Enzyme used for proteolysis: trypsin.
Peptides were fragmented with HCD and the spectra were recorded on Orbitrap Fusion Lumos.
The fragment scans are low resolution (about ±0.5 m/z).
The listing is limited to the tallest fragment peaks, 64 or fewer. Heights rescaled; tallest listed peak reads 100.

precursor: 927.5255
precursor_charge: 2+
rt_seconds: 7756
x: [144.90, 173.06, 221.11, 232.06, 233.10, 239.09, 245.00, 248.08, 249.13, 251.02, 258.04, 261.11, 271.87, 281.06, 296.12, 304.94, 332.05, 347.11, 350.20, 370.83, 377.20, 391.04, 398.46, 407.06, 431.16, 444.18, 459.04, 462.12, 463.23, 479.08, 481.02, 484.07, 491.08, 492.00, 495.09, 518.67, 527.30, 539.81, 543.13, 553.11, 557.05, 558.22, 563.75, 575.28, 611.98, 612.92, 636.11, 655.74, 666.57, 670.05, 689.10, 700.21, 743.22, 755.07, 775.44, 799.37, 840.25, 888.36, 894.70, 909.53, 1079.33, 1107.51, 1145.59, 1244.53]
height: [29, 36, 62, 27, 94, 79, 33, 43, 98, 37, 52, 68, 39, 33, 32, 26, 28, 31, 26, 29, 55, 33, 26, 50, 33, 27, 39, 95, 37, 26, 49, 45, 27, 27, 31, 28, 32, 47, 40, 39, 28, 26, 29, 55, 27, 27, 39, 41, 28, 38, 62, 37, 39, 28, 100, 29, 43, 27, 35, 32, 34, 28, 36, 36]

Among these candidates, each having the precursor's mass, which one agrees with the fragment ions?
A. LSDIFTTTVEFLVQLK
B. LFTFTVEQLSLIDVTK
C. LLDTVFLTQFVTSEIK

Answer: B

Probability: 99%
Peak assignments: y2 = 248.08; y3 = 347.11; y4 = 462.12; y5 = 575.28; y7 = 775.44; y8 = 888.36; y10 = 1145.59; y11 = 1244.53; b2 = 261.11; y4-18 = 444.18; b4-18 = 491.08; a2 = 233.10; y4 isotope = 463.23